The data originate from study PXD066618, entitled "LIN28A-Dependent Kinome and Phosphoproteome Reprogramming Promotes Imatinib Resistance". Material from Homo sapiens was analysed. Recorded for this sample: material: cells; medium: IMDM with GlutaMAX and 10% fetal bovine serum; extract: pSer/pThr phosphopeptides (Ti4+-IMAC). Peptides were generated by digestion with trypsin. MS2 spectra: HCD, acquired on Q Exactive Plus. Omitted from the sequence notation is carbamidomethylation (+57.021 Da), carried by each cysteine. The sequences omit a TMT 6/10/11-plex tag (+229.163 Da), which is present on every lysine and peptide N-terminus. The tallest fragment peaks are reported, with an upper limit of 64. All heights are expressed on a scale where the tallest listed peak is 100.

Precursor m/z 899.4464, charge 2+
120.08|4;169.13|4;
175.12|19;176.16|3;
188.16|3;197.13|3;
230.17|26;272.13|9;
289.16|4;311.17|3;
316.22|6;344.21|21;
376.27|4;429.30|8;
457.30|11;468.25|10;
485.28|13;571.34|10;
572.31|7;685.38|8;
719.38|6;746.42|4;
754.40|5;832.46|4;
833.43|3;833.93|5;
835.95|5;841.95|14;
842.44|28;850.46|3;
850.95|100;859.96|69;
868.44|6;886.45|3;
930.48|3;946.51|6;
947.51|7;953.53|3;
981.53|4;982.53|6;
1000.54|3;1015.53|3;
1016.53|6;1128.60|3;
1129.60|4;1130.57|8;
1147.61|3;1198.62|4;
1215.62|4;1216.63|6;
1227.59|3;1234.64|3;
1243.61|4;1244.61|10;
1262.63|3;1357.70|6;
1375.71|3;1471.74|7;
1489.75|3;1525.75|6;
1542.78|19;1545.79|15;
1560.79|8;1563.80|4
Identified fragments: 175.12 = y1 +R | 289.16 = y2 +N | 485.28 = y4 +PV | 572.31 = y5 +S | 719.38 = y6 +F | 832.46 = y7 +L | 946.51 = y8 +N | 344.21 = b1 +N | 457.30 = b2 +L | 571.34 = b3 +N | 685.38 = b4 +N | 272.13 = y2-NH3 | 468.25 = y4-NH3 | 1015.53 = y9-H3PO4 | 1243.61 = y11-H3PO4 | 754.40 = b5-H3PO4 | 868.44 = b6-H3PO4 | 981.53 = b7-H3PO4 | 1128.60 = b8-H3PO4 | 1215.62 = b9-H3PO4 | 316.22 = a1 | 429.30 = a2 | 850.46 = precursor-H3PO4 2+ | 311.17 = internal PVN | 120.08 = F immonium | 230.17 = intact tag | 947.51 = y8 isotope
Rank 1: NLNNS(+79.97)NLFSPVNR
Confidence: very high, 99%
Calculated mass: 1796.8774 Da
Matched intensity: 36%
Backbone bonds with an ion: 11 of 12
Protein match: Nuclear pore complex protein Nup98-Nup96 (NUP98, P52948)
Position in protein: 604-616
Observed mass: 1796.878 Da